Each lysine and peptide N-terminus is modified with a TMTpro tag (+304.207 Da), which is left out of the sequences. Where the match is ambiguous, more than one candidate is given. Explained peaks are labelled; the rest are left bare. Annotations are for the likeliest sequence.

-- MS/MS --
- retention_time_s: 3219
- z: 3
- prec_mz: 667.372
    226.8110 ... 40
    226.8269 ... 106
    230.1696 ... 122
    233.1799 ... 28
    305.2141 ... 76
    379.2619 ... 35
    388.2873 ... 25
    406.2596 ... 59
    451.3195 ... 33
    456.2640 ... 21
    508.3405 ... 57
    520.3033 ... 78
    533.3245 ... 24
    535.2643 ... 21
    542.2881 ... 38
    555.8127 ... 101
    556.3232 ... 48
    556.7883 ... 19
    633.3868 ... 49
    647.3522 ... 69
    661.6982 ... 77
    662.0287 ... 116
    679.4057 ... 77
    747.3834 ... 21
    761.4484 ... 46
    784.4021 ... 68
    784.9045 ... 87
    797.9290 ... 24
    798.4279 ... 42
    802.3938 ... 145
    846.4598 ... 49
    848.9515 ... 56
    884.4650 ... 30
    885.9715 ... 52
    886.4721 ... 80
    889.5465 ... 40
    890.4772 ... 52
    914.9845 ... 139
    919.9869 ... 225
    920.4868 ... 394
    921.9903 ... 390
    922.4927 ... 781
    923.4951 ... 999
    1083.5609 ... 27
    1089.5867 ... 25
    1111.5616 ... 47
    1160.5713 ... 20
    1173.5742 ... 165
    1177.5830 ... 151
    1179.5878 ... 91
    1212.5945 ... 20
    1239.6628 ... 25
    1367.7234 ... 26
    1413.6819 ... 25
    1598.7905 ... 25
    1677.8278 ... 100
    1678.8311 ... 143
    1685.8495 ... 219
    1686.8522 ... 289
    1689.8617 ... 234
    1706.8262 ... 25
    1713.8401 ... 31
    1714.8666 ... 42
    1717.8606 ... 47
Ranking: no peptide assigned

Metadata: Digestion of the proteins employed trypsin. Instrument | Orbitrap Fusion Lumos.